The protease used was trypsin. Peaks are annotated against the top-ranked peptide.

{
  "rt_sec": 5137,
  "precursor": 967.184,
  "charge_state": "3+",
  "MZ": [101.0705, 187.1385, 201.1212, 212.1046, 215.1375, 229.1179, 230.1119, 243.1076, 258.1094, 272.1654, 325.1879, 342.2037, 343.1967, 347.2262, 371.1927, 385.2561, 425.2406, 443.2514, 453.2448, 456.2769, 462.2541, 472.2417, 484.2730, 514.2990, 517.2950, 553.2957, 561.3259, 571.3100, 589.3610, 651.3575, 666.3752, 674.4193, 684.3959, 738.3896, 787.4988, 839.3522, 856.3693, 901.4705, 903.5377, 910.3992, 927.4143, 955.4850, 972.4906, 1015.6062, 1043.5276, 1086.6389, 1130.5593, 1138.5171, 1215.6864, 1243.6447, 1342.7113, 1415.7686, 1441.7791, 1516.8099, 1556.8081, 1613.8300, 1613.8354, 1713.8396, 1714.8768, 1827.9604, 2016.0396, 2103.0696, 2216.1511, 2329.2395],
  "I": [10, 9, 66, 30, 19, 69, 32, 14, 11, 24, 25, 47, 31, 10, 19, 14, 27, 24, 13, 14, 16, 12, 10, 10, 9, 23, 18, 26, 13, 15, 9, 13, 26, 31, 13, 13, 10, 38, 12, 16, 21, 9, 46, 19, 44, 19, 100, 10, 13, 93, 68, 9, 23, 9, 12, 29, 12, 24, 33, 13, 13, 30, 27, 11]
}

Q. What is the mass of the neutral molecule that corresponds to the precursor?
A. The neutral mass is 2898.530 Da, from (m/z − 1.00728) × 3.

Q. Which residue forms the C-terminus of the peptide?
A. R, arginine.

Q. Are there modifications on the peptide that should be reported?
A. The answer is no.

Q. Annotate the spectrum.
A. y3 +LPR 385.26; y4 +E 514.30; y5 +H 651.36; y6 +S 738.39; y8 +AY 972.49; y9 +A 1043.53; y10 +S 1130.56; y11 +L 1243.64; y12 +V 1342.71; y13 +V 1441.78; y14 +D 1556.81; y15 +G 1613.83; y16 +T 1714.88; y17 +I 1827.96; y19 +ST 2016.04; y20 +S 2103.07; y21 +I 2216.15; y22 +I 2329.24; b2 +DI 229.12; b3 +I 342.20; b4 +T 443.25; b5 +Q 571.31; b6 +I 684.40; b4-H2O 425.24; b5-H2O 553.30; a2 201.12; int. TQ-H2O 212.10; int. IT 215.14; int. TQ 230.11; int. ITQ-H2O 325.19; int. ITQ 343.20; int. GDVV 371.19; imm Q 101.07

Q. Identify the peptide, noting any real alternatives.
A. DIITQIISSTITGDVVLSAAYSHELPR (firm, 99%)

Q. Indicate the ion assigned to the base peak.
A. What appears at m/z 1130.5593 is y10, namely the last 10 residues (SAAYSHELPR), charge 1+.

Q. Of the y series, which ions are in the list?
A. y3, y4, y5, y6, y8, y9, y10, y11, y12, y13, y14, y15, y16, y17, y19, y20, y21 and y22.

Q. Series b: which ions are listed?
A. b2, b3, b4, b5 and b6.

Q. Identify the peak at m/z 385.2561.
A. The ion y3 gives the peak at m/z 385.2561; it corresponds to the last 3 residues (LPR), charge 1+.